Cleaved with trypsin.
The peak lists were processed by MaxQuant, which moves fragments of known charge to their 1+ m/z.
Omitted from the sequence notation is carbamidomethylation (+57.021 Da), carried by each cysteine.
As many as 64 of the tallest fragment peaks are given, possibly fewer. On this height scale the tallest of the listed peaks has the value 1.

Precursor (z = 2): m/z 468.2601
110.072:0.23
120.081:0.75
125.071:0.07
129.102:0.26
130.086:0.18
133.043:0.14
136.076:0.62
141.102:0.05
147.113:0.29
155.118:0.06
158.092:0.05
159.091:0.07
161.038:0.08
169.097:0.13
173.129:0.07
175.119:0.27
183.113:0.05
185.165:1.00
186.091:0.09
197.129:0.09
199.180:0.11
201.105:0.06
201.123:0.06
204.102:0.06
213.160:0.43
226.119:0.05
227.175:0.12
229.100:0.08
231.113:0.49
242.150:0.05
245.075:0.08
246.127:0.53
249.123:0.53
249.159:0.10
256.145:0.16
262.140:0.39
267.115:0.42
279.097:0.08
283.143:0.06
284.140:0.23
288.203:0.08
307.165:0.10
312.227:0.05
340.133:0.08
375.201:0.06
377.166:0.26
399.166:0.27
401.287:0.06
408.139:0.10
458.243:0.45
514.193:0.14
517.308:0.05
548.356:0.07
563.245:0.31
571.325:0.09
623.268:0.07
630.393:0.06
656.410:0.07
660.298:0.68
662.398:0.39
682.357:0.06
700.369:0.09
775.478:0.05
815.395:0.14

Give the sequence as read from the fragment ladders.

From precursor m/z 468.2601 and charge 2+, the neutral mass comes to 934.506 Da.

The y ladder begins at 19.018 (water plus a proton) and is read from the C-terminus:
y1 175.119: +156.101 = R
y2 288.203: +113.084 = L/I
y3 401.287: +113.084 = L/I
y4 548.356: +147.069 = F
y5 662.398: +114.042 = N
y6 775.478: +113.080 = L/I
From the final y ion to the full peptide (MH+): 160.03 = C(+57.02)

The sequence assigned to this spectrum is CINFILR, and its computed mass is 934.506 Da. The mass differences alone cannot distinguish L from I.

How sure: 0.99
Ions assigned:
| m/z | ion |
|---|---|
| 175.119 | y1 +R |
| 288.203 | y2 +L |
| 401.287 | y3 +I |
| 548.356 | y4 +F |
| 662.398 | y5 +N |
| 775.478 | y6 +I |
| 158.092 | y1-NH3 |
| 133.043 | a1 |
| 246.127 | a2 |
| 120.081 | F immonium |